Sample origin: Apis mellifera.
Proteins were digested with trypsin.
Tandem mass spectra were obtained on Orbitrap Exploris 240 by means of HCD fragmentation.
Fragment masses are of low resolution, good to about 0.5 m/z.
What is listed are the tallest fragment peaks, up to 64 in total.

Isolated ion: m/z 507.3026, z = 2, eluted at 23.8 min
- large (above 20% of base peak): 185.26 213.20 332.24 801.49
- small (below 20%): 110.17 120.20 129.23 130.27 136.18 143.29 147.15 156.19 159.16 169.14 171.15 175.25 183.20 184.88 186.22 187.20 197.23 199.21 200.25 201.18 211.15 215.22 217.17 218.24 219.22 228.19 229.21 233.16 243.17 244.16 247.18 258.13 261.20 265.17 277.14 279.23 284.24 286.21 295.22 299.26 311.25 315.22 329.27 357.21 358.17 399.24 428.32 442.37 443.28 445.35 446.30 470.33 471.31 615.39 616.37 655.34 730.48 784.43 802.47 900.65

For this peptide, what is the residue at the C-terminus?
The residue is lysine (K).

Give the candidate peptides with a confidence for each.
1. LVADGILNAK [near certain]

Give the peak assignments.
147.15 -> y1 | 218.24 -> y2 | 332.24 -> y3 | 445.35 -> y4 | 615.39 -> y6 | 730.48 -> y7 | 801.49 -> y8 | 900.65 -> y9 | 213.20 -> b2 | 284.24 -> b3 | 399.24 -> b4 | 129.23 -> y1-H2O | 201.18 -> y2-NH3 | 315.22 -> y3-NH3 | 784.43 -> y8-NH3 | 185.26 -> a2 | 446.30 -> y4 13C | 616.37 -> y6 13C | 802.47 -> y8 13C

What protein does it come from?
Lambda crystallin-like protein (406119, A0A7M6UCJ0), residues 208 to 217; number of other genes with the same peptide: 1.